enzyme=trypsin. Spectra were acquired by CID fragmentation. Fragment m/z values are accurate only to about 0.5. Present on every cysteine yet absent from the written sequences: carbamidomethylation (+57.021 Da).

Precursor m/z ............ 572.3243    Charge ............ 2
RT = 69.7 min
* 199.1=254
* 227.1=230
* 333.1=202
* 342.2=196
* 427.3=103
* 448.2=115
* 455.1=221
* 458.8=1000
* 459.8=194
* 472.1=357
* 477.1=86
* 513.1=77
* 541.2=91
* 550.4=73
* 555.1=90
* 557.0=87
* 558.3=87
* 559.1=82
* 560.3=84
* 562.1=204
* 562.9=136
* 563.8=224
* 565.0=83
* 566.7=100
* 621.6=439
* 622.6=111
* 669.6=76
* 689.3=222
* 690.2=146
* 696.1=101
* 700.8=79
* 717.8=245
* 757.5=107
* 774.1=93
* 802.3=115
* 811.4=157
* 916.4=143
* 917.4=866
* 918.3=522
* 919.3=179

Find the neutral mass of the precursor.
1142.634 Da, i.e. (m/z − 1.00728) × 2.

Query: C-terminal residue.
Residue: lysine (K).

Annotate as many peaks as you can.
333.1  y2 +WK
448.2  y3 +D
689.3  y5 +LQ
802.3  y6 +I
917.4  y7 +D
227.1  b2 +LI
342.2  b3 +D
455.1  b4 +I
811.4  b7 +LQD
550.4  b5-H2O
199.1  a2
918.3  y7 13C

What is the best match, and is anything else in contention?
LIDILQDWK, 99%

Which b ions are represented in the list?
b2, b3, b4 and b7.